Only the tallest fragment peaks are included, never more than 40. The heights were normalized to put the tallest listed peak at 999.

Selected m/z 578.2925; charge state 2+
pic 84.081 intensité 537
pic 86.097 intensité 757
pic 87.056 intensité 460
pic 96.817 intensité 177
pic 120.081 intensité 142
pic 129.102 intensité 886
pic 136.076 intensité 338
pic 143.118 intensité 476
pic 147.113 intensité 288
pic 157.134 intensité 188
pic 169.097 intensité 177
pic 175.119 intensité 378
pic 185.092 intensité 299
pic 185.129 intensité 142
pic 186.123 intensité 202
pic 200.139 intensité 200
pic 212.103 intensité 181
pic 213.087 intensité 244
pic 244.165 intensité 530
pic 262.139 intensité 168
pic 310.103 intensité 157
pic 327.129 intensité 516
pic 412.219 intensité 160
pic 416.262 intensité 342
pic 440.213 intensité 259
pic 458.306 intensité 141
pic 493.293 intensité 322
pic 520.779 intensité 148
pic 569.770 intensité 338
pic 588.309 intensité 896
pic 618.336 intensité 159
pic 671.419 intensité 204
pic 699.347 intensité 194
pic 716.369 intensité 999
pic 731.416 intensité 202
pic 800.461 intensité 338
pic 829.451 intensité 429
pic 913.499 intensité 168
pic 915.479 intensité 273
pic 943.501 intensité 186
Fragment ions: {"imm. L/I": 86.097, "imm. N": 87.056, "int LA-CO": 157.134, "y1": 175.119, "a2": 185.092, "int LA": 185.129, "int PN": 212.103, "b2": 213.087, "b3-NH3": 310.103, "b3": 327.129, "a4": 412.219, "y4": 416.262, "b4": 440.213, "y10++": 520.779, "y6": 588.309, "y7-NH3": 699.347, "y7": 716.369, "y8": 829.451, "y9": 943.501}
Peptide: DPNLQGDGLAR, probability 99%
PTMs: none
Formula: C47H78N16O18
Precursor error: +2.1 ppm
Neutral mass: 1154.570 Da
Order taken from the database: G6-D7, G8-A10

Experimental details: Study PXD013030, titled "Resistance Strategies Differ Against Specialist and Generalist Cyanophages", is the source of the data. The sample: organism: Synechococcus; treatment: uninfected. Digestion of the proteins employed trypsin. These are HCD spectra acquired on Q Exactive.